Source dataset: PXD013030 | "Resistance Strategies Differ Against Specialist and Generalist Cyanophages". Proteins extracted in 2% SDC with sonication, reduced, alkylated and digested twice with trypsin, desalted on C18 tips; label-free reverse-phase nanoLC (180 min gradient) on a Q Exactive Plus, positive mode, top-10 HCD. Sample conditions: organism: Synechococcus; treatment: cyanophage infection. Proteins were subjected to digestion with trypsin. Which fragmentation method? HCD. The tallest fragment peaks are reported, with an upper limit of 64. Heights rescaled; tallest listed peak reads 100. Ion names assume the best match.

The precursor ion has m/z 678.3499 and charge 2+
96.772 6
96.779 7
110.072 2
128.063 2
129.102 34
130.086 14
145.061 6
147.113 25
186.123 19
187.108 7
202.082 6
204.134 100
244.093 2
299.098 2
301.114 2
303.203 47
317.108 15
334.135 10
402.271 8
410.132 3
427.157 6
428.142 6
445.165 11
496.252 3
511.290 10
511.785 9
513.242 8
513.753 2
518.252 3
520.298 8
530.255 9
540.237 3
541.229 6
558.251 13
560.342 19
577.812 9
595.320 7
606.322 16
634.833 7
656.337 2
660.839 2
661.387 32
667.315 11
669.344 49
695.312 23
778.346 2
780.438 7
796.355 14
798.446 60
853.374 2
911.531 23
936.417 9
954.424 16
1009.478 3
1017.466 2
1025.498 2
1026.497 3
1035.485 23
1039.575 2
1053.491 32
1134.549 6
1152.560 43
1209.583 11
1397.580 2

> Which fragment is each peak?
- y1 +K, 147.113
- y2 +G, 204.134
- y3 +V, 303.203
- y4 +V, 402.271
- y6 +GT, 560.342
- y7 +T, 661.387
- y8 +H, 798.446
- y9 +L, 911.531
- y10++ +Q, 520.298
- y11++ +D, 577.812
- y12++ +G, 606.322
- y13++ +G, 634.833
- b2 +SG, 145.061
- b3 +G, 202.082
- b4 +D, 317.108
- b5 +Q, 445.165
- b6 +L, 558.251
- b7 +H, 695.312
- b8 +T, 796.355
- b9 +G, 853.374
- b10 +T, 954.424
- b11 +V, 1053.491
- b12 +V, 1152.560
- b13 +G, 1209.583
- y1-H2O, 129.102
- y1-NH3, 130.086
- y2-H2O, 186.123
- y2-NH3, 187.108
- y8-H2O, 780.438
- y10-H2O++, 511.290
- y10-NH3++, 511.785
- b4-H2O, 299.098
- b5-H2O, 427.157
- b5-NH3, 428.142
- b6-H2O, 540.237
- b6-NH3, 541.229
- b8-H2O, 778.346
- b10-H2O, 936.417
- b11-H2O, 1035.485
- b12-H2O, 1134.549
- a6, 530.255
- a7, 667.315
- a11, 1025.498
- precursor-H2O++, 669.344
- DQ internal, 244.093
- GDQ internal, 301.114
- imm H, 110.072
- a11 M+1, 1026.497

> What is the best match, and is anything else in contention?
SGGDQLHTGTVVGK
Estimated confidence: confident, 99%

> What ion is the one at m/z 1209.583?
m/z 1209.583 is b13: the first 13 residues (SGGDQLHTGTVVG), charge 1+.

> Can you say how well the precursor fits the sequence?
The calculated m/z is 678.3493, so the error is +0.9 ppm.